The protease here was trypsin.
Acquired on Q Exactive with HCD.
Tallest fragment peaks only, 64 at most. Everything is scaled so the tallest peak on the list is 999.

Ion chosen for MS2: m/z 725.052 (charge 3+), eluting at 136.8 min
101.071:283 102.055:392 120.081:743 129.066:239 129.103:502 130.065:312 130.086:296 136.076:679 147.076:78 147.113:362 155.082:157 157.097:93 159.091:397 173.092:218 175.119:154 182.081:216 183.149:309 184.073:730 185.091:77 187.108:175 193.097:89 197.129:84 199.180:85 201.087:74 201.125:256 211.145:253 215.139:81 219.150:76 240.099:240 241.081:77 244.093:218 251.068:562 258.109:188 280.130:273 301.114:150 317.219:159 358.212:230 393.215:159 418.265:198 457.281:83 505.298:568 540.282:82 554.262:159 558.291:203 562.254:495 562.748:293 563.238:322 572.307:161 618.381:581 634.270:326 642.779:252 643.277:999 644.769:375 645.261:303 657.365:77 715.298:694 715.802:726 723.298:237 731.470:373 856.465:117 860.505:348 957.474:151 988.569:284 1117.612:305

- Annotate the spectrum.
  101.071 imm(Q); 102.055 a1; 120.081 imm(F); 129.103 y1-H2O; 130.086 y1-NH3; 147.113 y1; 173.092 a2; 201.087 b2; 201.125 y4-NH3^2; 280.130 b3-H2O; 301.114 int(DQG); 317.219 y3; 358.212 int(PLF); 393.215 b4-H2O; 418.265 y4; 457.281 int(PLFV); 505.298 y5; 540.282 b5-H2O; 558.291 b5; 572.307 int(PLFVD); 618.381 y6; 657.365 b6; 731.470 y7; 860.505 y8; 957.474 b9; 988.569 y9; 1117.612 y10

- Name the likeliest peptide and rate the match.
  EAPLFVDQGVEQEILSTGIK [0.99]

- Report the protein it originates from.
  ATP synthase subunit beta (D9Q98_001519, A0A9D4U118), residues 158 to 177.

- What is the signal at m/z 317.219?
  m/z: 317.219 | Ion: y3 | Description: the last 3 residues (GIK), charge 1+

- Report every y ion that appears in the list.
  y1, y3, y4, y5, y6, y7, y8, y9 and y10.